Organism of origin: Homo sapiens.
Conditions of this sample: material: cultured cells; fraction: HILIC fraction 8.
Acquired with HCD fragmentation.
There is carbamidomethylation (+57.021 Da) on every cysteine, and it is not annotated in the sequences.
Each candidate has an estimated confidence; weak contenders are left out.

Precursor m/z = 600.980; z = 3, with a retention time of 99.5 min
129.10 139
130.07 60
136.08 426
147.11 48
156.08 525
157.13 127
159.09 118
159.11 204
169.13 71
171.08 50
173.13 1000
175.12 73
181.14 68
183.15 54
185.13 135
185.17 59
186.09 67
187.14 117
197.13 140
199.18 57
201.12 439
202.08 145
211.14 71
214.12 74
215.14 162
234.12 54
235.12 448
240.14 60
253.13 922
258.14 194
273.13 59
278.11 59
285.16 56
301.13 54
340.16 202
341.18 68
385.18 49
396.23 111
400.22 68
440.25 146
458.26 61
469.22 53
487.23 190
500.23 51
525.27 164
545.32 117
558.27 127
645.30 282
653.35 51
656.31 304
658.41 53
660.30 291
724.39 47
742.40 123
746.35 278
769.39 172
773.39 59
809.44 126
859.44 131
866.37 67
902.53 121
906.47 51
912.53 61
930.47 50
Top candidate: SLTGVVNAQALTSAFSPH with an M+1 precursor
Estimated probability: 65%
Close rivals: SLTGVVNAQ(deam)ALTSAFSPH 20%; something else 15%
Deamidation and a 13C precursor both add about 1 Da.
Protein: D-3-phosphoglycerate dehydrogenase (PHGDH, O43175)
Position in protein: 311-328
Measured neutral mass: 1799.918 Da (M+1 peak)
Interpreted peaks, assuming the first: y1 = 156.08, AL-CO internal = 157.13, a2 = 173.13, AL internal = 185.13, NA internal = 186.09, LT-CO internal = 187.14, LT-H2O internal = 197.13, b2 = 201.12, VN internal = 214.12, LT internal = 215.14, y2-H2O = 235.12, TGV-H2O internal = 240.14, y2 = 253.13, TGV internal = 258.14, VNA internal = 285.16, y3 = 340.16, b4-H2O = 341.18, NAQA internal = 385.18, b5-H2O = 440.25, b5 = 458.26, y4-H2O = 469.22, y4 = 487.23, y5 = 558.27, y6 = 645.30, b8-H2O = 724.39, b8 = 742.40, y7 = 746.35, y8 = 859.44, y9 = 930.47